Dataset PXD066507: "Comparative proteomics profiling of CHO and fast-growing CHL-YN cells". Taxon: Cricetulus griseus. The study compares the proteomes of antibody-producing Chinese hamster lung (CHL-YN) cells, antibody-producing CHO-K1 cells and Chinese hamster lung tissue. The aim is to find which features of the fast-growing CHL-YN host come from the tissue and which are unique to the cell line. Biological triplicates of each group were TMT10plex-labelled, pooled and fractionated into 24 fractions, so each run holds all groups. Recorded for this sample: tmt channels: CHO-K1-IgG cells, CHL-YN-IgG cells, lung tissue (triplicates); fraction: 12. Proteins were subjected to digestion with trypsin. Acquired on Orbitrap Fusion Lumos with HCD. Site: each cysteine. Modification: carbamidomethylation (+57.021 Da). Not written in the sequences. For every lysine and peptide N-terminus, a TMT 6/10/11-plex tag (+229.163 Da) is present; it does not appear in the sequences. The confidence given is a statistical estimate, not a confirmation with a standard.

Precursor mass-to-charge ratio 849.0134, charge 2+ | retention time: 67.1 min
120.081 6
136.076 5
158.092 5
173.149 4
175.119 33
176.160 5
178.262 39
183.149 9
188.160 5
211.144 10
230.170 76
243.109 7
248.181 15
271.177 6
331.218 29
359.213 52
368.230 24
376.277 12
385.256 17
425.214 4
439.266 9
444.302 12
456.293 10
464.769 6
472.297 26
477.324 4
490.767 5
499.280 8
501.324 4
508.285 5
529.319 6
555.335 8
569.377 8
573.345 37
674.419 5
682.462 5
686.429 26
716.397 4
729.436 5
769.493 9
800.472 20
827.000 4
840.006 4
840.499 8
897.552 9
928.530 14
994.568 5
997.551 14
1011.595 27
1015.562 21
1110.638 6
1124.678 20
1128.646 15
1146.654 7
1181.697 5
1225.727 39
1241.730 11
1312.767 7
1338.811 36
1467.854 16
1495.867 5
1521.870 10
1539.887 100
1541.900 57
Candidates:
1) EITINQSLLAPLR: 0.99
Modified residues: only the fixed ones | Calculated mass: 1696.0086 Da | Mass error: +2.1 ppm | Precursor neutral mass: 1696.012 Da
Peak identities:
120.081 6 unknown
136.076 5 unknown
158.092 5 y1-NH3+
173.149 4 unknown
175.119 33 y1+
176.160 5 unknown
178.262 39 unknown
183.149 9 int. PL-CO
188.160 5 unknown
211.144 10 int. PL
230.170 76 intact tag
243.109 7 int. NQ
248.181 15 unknown
271.177 6 y2-NH3+
331.218 29 a1+
359.213 52 b1+
368.230 24 y3-NH3+
376.277 12 unknown
385.256 17 y3+
425.214 4 unknown
439.266 9 y4-NH3+
444.302 12 a2+
456.293 10 y4+
464.769 6 unknown
472.297 26 b2+
477.324 4 unknown
490.767 5 unknown
499.280 8 unknown
501.324 4 unknown
508.285 5 unknown
529.319 6 unknown
555.335 8 b3-H2O+
569.377 8 y5+
573.345 37 b3+
674.419 5 unknown
682.462 5 y6+
686.429 26 b4+
716.397 4 unknown
729.436 5 unknown
769.493 9 y7+
800.472 20 b5+
827.000 4 unknown
840.006 4 parent-H2O++
840.499 8 parent-NH3++
897.552 9 y8+
928.530 14 b6+
994.568 5 y9-NH3+
997.551 14 b7-H2O+
1011.595 27 y9+
1015.562 21 b7+
1110.638 6 b8-H2O+
1124.678 20 y10+
1128.646 15 b8+
1146.654 7 unknown
1181.697 5 unknown
1225.727 39 y11+
1241.730 11 b9+
1312.767 7 b10+
1338.811 36 y12+
1467.854 16 unknown
1495.867 5 unknown
1521.870 10 unknown
1539.887 100 unknown
1541.900 57 unknown